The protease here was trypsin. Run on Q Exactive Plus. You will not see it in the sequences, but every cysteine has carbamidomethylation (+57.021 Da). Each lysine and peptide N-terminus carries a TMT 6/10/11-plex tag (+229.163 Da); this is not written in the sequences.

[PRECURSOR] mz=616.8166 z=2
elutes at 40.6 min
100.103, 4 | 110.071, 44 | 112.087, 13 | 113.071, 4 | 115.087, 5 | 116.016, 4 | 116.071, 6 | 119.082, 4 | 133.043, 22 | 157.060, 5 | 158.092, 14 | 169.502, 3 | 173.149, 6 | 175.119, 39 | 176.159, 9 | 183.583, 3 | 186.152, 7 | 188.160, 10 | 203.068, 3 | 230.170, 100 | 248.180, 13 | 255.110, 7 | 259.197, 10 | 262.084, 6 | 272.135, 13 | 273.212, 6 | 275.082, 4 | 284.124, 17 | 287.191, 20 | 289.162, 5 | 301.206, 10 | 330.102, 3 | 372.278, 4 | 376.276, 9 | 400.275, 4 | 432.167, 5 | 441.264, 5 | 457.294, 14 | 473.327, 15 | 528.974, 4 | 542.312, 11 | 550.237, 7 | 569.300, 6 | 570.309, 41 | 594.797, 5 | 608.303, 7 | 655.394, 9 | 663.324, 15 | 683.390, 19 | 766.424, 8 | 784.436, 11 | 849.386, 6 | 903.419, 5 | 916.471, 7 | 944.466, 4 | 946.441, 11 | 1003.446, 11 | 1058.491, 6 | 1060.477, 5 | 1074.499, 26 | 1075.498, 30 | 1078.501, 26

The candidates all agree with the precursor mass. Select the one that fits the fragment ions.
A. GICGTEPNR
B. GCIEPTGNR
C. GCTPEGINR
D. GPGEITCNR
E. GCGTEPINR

The answer is D.

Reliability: 99%
Marked peaks:
112.087  imm(R-NH3)
133.043  imm(C(cam))
158.092  y1-NH3
175.119  y1
230.170  whole tag
259.197  a1
272.135  y2-NH3
284.124  int(PGE)
287.191  b1
289.162  y2
432.167  y3-NH3
441.264  b3
542.312  a4
550.237  y4
570.309  b4
608.303  parent-NH3²⁺
655.394  a5
663.324  y5
683.390  b5
766.424  b6-H2O
784.436  b6
849.386  y7
916.471  a7
944.466  b7
946.441  y8